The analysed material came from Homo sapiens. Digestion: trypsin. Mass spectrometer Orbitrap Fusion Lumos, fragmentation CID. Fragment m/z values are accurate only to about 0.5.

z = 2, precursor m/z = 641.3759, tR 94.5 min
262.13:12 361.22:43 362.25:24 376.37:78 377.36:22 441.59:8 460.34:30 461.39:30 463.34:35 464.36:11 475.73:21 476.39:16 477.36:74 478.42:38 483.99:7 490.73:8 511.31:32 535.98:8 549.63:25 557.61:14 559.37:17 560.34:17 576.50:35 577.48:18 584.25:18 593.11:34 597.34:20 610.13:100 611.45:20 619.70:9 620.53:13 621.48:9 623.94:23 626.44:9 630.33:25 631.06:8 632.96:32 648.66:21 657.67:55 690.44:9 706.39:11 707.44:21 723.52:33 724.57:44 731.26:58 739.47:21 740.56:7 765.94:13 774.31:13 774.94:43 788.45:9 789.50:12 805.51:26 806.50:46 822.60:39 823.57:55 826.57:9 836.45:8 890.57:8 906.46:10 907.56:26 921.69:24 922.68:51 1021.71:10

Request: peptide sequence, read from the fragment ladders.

In neutral form, the 2+ precursor at m/z 641.3759 has a mass of 1280.737 Da.

For the y series, read from the C-terminus and start from water plus a proton (19.018):
y1 376.37: +357.35 = K(+229.16)
y2 477.36: +100.99 = T
y3 576.50: +99.14 = V
y4 723.52: +147.02 = perhaps F, or M(+15.99)
y5 822.60: +99.08 = V
y6 921.69: +99.09 = V
From the last y ion up to MH+: 360.05 = an unread stretch

b ions: N-terminus first, starting mass one proton (1.007):
b2 262.13: +261.12 = tentatively C(+57.02) + T, or F + N, or M(+15.99) + N, order unknown
b3 361.22: +99.09 = V
b4 460.34: +99.12 = V
b5 559.37: +99.03 = V
b6 706.39: +147.02 = perhaps F, or M(+15.99)
b7 805.51: +99.12 = V
b8 906.46: +100.95 = T
Last b -> MH+ - H2O (whole peptide): 357.27 = K(+229.16)

The steps fix (261.12 Da)VVV(147.02 Da)VTK[TMT6plex], where a mass stands for residues that they leave open.

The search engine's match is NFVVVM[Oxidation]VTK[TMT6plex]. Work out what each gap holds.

- NF: calculated 261.111, observed 261.12
- M[Oxidation]: calculated 147.035, observed 147.02
The whole peptide comes to 1280.737 Da, against 1280.737 measured.

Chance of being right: 99%
Identified fragments: 262.13 b2; 361.22 b3; 376.37 y1; 377.36 y1 isotope; 460.34 b4; 461.39 y6^2; 477.36 y2; 559.37 b5; 576.50 y3; 706.39 b6; 723.52 y4; 788.45 b7-NH3; 805.51 b7; 822.60 y5; 906.46 b8; 921.69 y6